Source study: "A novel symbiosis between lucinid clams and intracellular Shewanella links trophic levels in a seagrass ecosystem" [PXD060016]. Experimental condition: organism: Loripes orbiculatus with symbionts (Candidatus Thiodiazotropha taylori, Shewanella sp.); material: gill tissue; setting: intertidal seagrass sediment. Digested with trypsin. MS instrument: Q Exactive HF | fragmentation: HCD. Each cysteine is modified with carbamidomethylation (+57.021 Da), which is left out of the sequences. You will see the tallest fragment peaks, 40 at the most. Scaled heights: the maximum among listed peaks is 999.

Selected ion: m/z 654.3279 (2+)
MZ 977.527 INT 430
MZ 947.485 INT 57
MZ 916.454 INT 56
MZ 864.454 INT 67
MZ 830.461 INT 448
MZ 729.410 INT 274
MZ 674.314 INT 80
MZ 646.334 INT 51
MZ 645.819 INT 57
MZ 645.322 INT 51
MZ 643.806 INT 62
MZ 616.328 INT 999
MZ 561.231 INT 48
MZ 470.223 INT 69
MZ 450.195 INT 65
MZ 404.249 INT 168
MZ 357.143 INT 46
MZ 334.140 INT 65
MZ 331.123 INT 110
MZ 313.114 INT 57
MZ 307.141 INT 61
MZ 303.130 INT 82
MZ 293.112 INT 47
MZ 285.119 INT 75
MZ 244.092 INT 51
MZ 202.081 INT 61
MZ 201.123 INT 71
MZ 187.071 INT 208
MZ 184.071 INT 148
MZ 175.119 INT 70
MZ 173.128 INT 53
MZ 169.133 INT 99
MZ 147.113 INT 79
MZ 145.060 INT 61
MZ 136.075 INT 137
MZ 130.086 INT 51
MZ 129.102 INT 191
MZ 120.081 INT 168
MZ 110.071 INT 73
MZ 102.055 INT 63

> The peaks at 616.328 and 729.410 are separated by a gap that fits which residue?
Observed 113.082, residue mass 113.084, matched to leucine or isoleucine (L/I).

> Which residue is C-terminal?
Lysine, written K.

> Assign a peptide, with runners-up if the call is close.
GSGEFTIPDSGIK - confident

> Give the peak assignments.
147.113: y1
404.249: y4
616.328: y6
729.410: y7
830.461: y8
977.527: y9
145.060: b2
202.081: b3
331.123: b4
129.102: y1-H2O
130.086: y1-NH3
184.071: b3-H2O
313.114: b4-H2O
561.231: b6-H2O
674.314: b7-H2O
303.130: a4
645.322: p-H2O²⁺
187.071: int GE
334.140: int GEF
470.223: int PDSGI
102.055: E immonium
120.081: F immonium
645.819: p-H2O²⁺ 13C